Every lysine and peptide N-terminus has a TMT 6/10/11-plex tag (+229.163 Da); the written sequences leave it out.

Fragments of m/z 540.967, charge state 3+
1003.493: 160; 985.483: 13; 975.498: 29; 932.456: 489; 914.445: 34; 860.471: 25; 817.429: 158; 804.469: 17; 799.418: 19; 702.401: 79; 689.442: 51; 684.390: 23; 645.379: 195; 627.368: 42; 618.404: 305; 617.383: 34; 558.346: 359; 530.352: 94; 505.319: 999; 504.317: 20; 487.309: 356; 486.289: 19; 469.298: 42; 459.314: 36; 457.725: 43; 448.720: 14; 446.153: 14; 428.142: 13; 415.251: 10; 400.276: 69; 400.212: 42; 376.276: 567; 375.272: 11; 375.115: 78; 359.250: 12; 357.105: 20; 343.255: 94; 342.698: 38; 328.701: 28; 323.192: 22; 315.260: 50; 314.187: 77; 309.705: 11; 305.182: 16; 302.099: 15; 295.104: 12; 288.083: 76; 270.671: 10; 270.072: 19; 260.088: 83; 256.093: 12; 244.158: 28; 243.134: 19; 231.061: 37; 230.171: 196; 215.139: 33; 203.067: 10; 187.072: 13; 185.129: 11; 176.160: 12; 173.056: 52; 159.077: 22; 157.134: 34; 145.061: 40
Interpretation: IGSASGDDALEK, 99%
Modified residues: only the fixed ones
Formula: C63[13C]8H119N15[15N]2O25
Monoisotopic mass: 1619.8772 Da
Share of listed intensity explained: 91%
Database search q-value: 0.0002
Protein match: Phosphoserine aminotransferase (Psat, Q9VAN0)
Position in protein: 301-312
Taxon: Drosophila melanogaster
Neutral mass: 1619.879 Da
Residues the ladder does not order: none
Assigned peaks:
1003.493: 160 [b9]; 985.483: 13 [b9-H2O]; 975.498: 29 [a9]; 932.456: 489 [b8]; 914.445: 34 [b8-H2O]; 860.471: 25 [none]; 817.429: 158 [b7]; 804.469: 17 [y5]; 799.418: 19 [b7-H2O]; 702.401: 79 [b6]; 689.442: 51 [y4]; 684.390: 23 [b6-H2O]; 645.379: 195 [b5]; 627.368: 42 [b5-H2O]; 618.404: 305 [y3]; 617.383: 34 [a5]; 558.346: 359 [b4]; 530.352: 94 [a4]; 505.319: 999 [y2]; 504.317: 20 [none]; 487.309: 356 [b3]; 486.289: 19 [none]; 469.298: 42 [b3-H2O]; 459.314: 36 [a3]; 457.725: 43 [none]; 448.720: 14 [none]; 446.153: 14 [none]; 428.142: 13 [none]; 415.251: 10 [none]; 400.276: 69 [b2]; 400.212: 42 [none]; 376.276: 567 [y1]; 375.272: 11 [none]; 375.115: 78 [internal SGDD]; 359.250: 12 [y1-NH3]; 357.105: 20 [none]; 343.255: 94 [b1]; 342.698: 38 [none]; 328.701: 28 [none]; 323.192: 22 [none]; 315.260: 50 [a1]; 314.187: 77 [none]; 309.705: 11 [y3(2+)]; 305.182: 16 [none]; 302.099: 15 [internal DDA]; 295.104: 12 [none]; 288.083: 76 [internal GDD]; 270.671: 10 [none]; 270.072: 19 [none]; 260.088: 83 [internal SGD]; 256.093: 12 [none]; 244.158: 28 [y2-H2O(2+)]; 243.134: 19 [internal LE]; 231.061: 37 [internal DD]; 230.171: 196 [cleaved tag]; 215.139: 33 [internal LE-CO]; 203.067: 10 [internal DD-CO]; 187.072: 13 [internal DA]; 185.129: 11 [internal AL]; 176.160: 12 [none]; 173.056: 52 [internal GD]; 159.077: 22 [internal SA]; 157.134: 34 [internal AL-CO]; 145.061: 40 [internal GS]

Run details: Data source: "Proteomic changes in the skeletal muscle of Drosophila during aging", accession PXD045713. Species sampled: Drosophila melanogaster. The sample: run type: fraction series; strain: w1118; material: thorax (skeletal muscle), male; mixed conditions: age 1 week and 8 weeks; fraction: 9. enzyme=trypsin. MS/MS on Orbitrap Fusion, fragmentation by HCD.